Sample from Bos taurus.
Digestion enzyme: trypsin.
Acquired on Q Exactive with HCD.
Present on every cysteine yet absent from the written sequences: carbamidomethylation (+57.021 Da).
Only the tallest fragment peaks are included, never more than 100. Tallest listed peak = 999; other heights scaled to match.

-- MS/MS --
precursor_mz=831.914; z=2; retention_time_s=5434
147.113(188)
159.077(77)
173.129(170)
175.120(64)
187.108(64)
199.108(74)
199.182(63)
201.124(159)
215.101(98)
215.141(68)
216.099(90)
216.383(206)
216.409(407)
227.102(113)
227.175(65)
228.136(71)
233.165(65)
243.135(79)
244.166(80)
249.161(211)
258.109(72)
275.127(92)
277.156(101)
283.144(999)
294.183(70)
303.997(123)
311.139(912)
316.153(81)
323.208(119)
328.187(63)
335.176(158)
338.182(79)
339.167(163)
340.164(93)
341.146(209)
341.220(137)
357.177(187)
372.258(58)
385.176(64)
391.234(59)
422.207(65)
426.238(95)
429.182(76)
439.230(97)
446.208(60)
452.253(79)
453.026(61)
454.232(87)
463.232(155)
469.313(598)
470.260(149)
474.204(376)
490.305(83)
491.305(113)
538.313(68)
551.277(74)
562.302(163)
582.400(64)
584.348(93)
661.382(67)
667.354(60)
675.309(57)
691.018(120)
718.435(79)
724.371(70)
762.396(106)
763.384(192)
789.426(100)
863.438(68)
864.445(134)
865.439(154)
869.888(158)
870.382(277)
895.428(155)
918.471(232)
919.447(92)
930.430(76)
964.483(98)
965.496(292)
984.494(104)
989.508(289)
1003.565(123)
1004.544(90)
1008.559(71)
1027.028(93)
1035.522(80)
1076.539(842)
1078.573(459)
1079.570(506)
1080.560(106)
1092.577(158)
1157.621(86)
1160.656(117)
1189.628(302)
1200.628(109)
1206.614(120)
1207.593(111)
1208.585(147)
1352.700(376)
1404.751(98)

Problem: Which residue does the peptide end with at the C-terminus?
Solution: Lysine, written K.

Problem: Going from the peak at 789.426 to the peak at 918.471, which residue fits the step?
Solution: Between the peaks lies a gap of 129.045, matching glutamate (E), for which the residue mass is 129.043.

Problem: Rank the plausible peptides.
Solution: YFYISAEQVVQGMK
Confidence: 0.99

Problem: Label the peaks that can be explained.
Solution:
  147.113 y1
  283.144 a2
  311.139 b2
  335.176 y3
  446.208 a3
  463.232 y4
  474.204 b3
  562.302 y5
  661.382 y6
  789.426 y7
  918.471 y8
  989.508 y9
  1076.539 y10
  1189.628 y11
  1352.700 y12
Another precursor seems to contribute: ELNLILTTGGTGFAPR (2+, m/z 830.46): y1 175.120, b2 243.135, b3 357.177, b4 470.260, y9 863.438, y10 964.483